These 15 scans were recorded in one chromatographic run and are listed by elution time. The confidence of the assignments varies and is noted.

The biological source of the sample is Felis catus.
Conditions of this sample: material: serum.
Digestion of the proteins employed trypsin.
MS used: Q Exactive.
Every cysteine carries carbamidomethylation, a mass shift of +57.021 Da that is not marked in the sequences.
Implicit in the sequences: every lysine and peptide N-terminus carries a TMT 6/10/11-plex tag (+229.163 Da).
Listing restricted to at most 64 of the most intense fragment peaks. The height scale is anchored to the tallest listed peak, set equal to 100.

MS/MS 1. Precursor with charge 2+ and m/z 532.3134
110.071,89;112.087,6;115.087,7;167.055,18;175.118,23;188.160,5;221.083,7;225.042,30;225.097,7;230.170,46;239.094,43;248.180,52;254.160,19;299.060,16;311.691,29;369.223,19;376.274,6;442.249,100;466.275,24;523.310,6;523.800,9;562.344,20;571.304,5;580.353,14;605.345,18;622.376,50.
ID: PDPRPPR
How sure: 60%
Ion assignments:
  112.09 immonium R-NH3
  175.12 y1
  230.17 whole tag
  254.16 y2-H2O
  311.69 y5^2+
  369.22 y3
  442.25 b2
  523.31 parent-H2O^2+
  523.80 parent-NH3^2+
  605.35 y5-NH3
  622.38 y5

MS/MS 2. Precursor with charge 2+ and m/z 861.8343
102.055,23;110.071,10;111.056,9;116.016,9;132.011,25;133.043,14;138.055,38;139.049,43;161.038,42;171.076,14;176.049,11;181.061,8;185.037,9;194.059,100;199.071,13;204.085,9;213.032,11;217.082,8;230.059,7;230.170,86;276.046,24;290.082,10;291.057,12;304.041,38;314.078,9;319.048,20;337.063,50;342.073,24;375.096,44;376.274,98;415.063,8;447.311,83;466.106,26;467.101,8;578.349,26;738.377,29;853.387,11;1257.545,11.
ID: no confident match

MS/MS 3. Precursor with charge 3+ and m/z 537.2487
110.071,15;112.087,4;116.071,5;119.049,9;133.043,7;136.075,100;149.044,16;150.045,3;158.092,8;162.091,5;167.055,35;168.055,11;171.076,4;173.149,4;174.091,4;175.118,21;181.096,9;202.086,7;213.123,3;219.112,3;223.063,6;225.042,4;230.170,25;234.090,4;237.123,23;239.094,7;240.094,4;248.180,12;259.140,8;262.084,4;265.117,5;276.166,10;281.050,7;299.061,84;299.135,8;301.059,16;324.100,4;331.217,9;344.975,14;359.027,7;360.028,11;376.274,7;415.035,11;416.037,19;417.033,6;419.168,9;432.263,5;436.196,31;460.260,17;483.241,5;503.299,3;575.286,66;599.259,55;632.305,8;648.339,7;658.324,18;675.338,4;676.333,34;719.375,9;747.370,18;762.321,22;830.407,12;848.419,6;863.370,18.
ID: TEDTATYYCTR
How sure: 99%
Ion assignments:
  112.09 immonium R-NH3
  133.04 immonium C(cam)
  136.08 immonium Y
  158.09 y1-NH3
  175.12 y1
  230.17 whole tag
  234.09 internal-CT-CO
  237.12 internal-TY-CO
  259.14 y2-NH3
  262.08 internal-CT
  265.12 internal-TY
  276.17 y2
  324.10 internal-YC
  331.22 b1
  419.17 y3-NH3
  432.26 a2
  436.20 y3
  460.26 b2
  575.29 b3
  599.26 y4
  648.34 a4
  658.32 b4-H2O
  676.33 b4
  719.38 a5
  747.37 b5
  762.32 y5
  830.41 b6-H2O
  848.42 b6
  863.37 y6

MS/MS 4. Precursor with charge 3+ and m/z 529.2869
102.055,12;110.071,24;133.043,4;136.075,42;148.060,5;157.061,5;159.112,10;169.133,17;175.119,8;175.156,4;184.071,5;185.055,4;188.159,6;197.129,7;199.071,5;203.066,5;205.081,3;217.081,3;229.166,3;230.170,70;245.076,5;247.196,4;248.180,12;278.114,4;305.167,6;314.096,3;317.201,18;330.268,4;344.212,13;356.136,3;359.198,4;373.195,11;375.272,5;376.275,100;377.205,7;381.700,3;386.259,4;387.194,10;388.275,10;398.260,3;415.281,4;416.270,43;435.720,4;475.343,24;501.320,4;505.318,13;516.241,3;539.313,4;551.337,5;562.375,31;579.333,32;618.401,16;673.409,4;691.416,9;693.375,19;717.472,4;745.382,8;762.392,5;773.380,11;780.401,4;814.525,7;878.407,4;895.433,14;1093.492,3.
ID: SVYNSDESVK
How sure: 99%
Ion assignments:
  102.06 immonium E
  136.08 immonium Y
  185.06 internal-SD-H2O
  199.07 internal-ES-H2O
  203.07 internal-SD
  217.08 internal-ES
  230.17 whole tag
  245.08 internal-DE
  278.11 internal-YN
  317.20 b1
  376.28 y1
  388.28 a2
  398.26 b2-H2O
  416.27 b2
  475.34 y2
  551.34 a3
  562.38 y3
  579.33 b3
  673.41 y4-H2O
  691.42 y4
  693.38 b4
  762.39 b5-H2O
  780.40 b5
  878.41 b6-NH3
  895.43 b6
  1093.49 b8-H2O

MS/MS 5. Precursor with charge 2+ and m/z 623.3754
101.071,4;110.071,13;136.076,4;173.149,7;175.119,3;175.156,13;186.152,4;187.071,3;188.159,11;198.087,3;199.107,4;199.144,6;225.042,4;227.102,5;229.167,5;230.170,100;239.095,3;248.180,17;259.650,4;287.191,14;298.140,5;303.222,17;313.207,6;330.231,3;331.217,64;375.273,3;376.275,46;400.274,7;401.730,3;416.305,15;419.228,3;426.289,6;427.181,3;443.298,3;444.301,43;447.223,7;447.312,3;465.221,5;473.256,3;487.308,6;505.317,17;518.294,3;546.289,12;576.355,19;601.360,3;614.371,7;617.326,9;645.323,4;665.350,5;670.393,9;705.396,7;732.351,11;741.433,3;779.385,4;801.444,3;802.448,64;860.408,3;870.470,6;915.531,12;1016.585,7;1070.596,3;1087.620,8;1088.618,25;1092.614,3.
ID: TIPEEAK
How sure: 60%
Ion assignments:
  199.11 internal-PE-CO
  227.10 internal-PE
  230.17 whole tag
  303.22 a1
  331.22 b1
  376.28 y1
  401.73 y5^2+
  416.31 a2
  426.29 b2-H2O
  427.18 internal-PEEA
  444.30 b2
  447.31 y2
  576.36 y3
  614.37 parent-H2O^2+
  670.39 b4
  705.40 y4
  802.45 y5
  870.47 b6
  915.53 y6

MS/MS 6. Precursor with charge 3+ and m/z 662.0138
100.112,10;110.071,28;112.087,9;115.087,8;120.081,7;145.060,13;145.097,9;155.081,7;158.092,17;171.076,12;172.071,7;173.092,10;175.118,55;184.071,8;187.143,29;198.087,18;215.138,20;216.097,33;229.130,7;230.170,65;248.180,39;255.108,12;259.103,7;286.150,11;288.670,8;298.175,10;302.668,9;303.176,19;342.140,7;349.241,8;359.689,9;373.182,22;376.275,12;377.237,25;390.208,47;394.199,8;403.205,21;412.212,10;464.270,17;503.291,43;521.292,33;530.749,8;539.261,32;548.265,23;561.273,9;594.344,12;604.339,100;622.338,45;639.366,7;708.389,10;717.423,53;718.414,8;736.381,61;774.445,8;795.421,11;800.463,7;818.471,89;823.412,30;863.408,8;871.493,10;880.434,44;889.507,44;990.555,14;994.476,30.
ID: FSGTNSGNTATLTISGAR
How sure: 99%
Ion assignments:
  112.09 immonium R-NH3
  120.08 immonium F
  145.06 internal-SG
  145.10 internal-TA-CO
  155.08 internal-TA-H2O
  158.09 y1-NH3
  172.07 internal-GN
  173.09 internal-TA
  175.12 y1
  187.14 internal-TL-CO
  198.09 internal-TN-H2O
  215.14 internal-TL
  216.10 internal-TN
  229.13 y2-NH3
  230.17 whole tag
  259.10 internal-NSG
  286.15 y3-NH3
  303.18 y3
  349.24 a1
  373.18 y4-NH3
  377.24 b1
  390.21 y4
  464.27 b2
  503.29 y5
  521.29 b3
  594.34 a4
  604.34 y6
  622.34 b4
  708.39 a5
  717.42 y7
  736.38 b5
  795.42 a6
  800.46 y8-H2O
  818.47 y8
  823.41 b6
  863.41 b7-NH3
  871.49 y9-H2O
  880.43 b7
  889.51 y9
  990.56 y10
  994.48 b8

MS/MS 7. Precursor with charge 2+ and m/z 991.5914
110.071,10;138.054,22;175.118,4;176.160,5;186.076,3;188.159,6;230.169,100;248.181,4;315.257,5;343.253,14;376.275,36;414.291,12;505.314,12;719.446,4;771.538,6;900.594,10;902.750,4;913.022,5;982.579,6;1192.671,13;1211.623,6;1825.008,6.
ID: LAKEYEATLEK
How sure: 99%
Ion assignments:
  230.17 whole tag
  315.26 a1
  343.25 b1
  376.28 y1
  414.29 b2
  505.31 y2
  719.45 y4
  771.54 b3
  900.59 b4
  982.58 parent-H2O^2+
  1211.62 y8

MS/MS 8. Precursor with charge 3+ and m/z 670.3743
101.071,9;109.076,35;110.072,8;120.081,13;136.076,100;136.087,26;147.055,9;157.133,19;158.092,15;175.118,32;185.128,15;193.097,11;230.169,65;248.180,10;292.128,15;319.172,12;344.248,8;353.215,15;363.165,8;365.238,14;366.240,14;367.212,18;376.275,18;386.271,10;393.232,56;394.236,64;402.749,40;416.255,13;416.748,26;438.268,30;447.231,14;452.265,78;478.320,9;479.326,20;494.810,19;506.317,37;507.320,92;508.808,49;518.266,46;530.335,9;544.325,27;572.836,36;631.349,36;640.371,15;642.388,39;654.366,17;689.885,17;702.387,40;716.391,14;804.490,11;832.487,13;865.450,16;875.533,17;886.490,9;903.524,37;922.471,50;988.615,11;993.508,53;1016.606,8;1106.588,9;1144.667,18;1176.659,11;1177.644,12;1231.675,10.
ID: RPYSVAIAGYALAQSGR
How sure: 99%
Ion assignments:
  101.07 immonium Q
  136.08 immonium Y
  157.13 internal-AI-CO
  158.09 y1-NH3
  175.12 y1
  185.13 internal-AI
  230.17 whole tag
  292.13 internal-AGY
  319.17 y3
  363.17 internal-AGYA
  367.21 b4^2+
  386.27 b1
  416.75 b5^2+
  447.23 y4
  452.27 b6^2+
  508.81 b7^2+
  518.27 y5
  544.33 b8^2+
  572.84 b9^2+
  631.35 y6
  654.37 b10^2+
  689.89 b11^2+
  702.39 y7
  716.39 b4-NH3
  804.49 a5
  832.49 b5
  865.45 y8
  875.53 a6
  886.49 b6-NH3
  903.52 b6
  922.47 y9
  988.62 a7
  993.51 y10
  1016.61 b7
  1106.59 y11
  1144.67 b9

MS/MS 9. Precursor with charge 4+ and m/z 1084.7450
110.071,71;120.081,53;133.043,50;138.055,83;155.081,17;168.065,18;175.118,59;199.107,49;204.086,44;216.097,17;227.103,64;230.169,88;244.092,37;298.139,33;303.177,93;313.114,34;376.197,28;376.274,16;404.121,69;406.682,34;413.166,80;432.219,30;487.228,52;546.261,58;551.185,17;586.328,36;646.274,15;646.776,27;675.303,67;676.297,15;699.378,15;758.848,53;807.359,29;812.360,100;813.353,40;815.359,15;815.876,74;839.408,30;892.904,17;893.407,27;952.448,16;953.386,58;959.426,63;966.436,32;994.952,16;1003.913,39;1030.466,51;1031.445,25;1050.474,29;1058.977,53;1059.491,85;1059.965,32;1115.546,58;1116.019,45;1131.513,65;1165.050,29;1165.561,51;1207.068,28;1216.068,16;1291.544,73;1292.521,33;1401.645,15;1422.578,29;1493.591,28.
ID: no reliable match

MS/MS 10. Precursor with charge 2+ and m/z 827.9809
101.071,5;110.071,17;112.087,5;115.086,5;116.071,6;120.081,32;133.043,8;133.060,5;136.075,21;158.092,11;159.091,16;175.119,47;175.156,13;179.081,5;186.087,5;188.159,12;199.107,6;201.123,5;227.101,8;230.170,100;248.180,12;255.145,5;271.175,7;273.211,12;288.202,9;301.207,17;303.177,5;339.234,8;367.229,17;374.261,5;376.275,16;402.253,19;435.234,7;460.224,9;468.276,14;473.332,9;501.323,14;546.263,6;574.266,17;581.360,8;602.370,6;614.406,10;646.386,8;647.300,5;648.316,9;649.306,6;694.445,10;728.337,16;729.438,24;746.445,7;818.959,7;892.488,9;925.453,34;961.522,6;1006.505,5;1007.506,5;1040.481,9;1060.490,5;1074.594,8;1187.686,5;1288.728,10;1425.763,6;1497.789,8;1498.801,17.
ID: HTILWESASLLR
How sure: 90%
Ion assignments:
  110.07 immonium H
  112.09 immonium R-NH3
  158.09 y1-NH3
  159.09 immonium W
  175.12 y1
  230.17 whole tag
  271.18 y2-NH3
  288.20 y2
  339.23 a1
  367.23 b1
  468.28 b2
  581.36 b3
  646.39 y6
  694.45 b4
  1074.59 y9
  1187.69 y10
  1288.73 y11

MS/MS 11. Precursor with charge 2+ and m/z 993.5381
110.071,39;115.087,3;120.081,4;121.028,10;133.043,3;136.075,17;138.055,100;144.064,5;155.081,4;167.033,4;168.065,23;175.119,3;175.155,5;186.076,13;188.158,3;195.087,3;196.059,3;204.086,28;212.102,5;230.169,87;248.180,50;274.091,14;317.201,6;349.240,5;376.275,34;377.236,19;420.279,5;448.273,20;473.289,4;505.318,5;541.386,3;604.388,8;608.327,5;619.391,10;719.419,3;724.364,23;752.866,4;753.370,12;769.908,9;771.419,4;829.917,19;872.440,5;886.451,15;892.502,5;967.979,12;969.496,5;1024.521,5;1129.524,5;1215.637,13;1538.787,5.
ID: FAPPEPPESWSGVK
How sure: 75%
Ion assignments:
  120.08 immonium F
  230.17 whole tag
  349.24 a1
  376.28 y1
  377.24 b1
  420.28 a2
  448.27 b2
  608.33 y9^2+
  619.39 y4
  769.91 y12^2+
  771.42 b5
  892.50 y6
  1215.64 y9
  1538.79 y12

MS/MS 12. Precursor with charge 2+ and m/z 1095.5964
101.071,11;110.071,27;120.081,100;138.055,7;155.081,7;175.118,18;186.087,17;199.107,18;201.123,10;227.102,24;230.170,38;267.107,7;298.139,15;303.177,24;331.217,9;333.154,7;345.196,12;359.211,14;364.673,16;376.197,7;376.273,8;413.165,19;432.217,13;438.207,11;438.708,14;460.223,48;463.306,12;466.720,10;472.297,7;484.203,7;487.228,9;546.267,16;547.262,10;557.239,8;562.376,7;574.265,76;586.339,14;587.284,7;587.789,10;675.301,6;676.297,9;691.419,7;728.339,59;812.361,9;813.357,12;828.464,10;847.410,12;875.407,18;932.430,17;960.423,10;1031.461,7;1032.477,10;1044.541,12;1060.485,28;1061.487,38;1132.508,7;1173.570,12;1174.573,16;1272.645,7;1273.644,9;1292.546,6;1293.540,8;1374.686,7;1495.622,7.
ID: ELNLETDVQDIEVSK
How sure: 90%
Ion assignments:
  101.07 immonium Q
  230.17 whole tag
  331.22 a1
  359.21 b1
  376.27 y1
  463.31 y2
  472.30 b2
  562.38 y3
  586.34 b3
  691.42 y4
  828.46 b5
  1044.54 b7

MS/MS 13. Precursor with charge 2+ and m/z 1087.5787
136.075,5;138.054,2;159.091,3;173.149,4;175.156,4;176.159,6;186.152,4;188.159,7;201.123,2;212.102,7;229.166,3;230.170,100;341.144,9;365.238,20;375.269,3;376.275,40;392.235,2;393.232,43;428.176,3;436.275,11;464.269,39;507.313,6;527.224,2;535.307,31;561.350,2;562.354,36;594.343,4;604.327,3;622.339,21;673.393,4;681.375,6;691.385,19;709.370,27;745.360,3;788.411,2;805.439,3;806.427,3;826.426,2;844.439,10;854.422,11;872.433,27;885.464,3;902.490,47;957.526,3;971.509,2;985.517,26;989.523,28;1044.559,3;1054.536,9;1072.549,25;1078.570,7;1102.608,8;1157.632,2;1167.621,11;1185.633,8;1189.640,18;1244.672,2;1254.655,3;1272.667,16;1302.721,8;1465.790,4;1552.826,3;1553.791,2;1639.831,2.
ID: YAASSYLSLSPNEWK
How sure: 99%
Ion assignments:
  136.08 immonium Y
  159.09 immonium W
  201.12 internal-LS
  212.10 internal-PN
  230.17 whole tag
  341.14 internal-PNE
  365.24 a1
  376.28 y1
  393.23 b1
  428.18 internal-SPNE
  436.28 a2
  464.27 b2
  507.31 a3
  527.22 internal-PNEW
  535.31 b3
  562.35 y2
  594.34 a4
  604.33 b4-H2O
  622.34 b4
  681.38 a5
  709.37 b5
  788.41 y4-NH3
  805.44 y4
  844.44 a6
  854.42 b6-H2O
  872.43 b6
  885.46 y5-NH3
  902.49 y5
  957.53 a7
  971.51 y6-H2O
  985.52 b7
  989.52 y6
  1044.56 a8
  1054.54 b8-H2O
  1072.55 b8
  1078.57 parent-H2O^2+
  1102.61 y7
  1157.63 a9
  1167.62 b9-H2O
  1185.63 b9
  1189.64 y8
  1244.67 a10
  1254.66 b10-H2O
  1272.67 b10
  1302.72 y9
  1465.79 y10
  1552.83 y11

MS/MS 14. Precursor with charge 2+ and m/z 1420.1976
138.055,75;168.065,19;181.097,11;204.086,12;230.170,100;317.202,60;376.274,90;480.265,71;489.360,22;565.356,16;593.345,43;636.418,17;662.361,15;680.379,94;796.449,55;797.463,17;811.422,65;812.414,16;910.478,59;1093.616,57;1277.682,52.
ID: SYLSMVGSCCTSPSPTVCFLK
How sure: 99%
Ion assignments:
  230.17 whole tag
  317.20 b1
  376.27 y1
  480.27 b2
  489.36 y2
  565.36 a3
  593.35 b3
  636.42 y3
  662.36 b4-H2O
  680.38 b4
  796.45 y4
  811.42 b5
  910.48 b6
  1093.62 y7
  1277.68 y9

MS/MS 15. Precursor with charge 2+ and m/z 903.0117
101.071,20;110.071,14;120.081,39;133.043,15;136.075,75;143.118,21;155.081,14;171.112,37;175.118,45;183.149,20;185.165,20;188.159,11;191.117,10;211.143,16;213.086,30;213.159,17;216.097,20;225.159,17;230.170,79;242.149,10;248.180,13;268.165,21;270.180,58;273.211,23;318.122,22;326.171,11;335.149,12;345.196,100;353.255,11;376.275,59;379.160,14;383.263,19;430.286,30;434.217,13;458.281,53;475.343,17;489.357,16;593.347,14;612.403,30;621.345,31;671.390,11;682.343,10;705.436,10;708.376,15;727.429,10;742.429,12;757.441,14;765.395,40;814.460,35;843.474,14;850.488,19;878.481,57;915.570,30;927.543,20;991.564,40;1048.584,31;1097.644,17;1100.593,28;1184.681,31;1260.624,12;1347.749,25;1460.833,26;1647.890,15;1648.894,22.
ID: not identified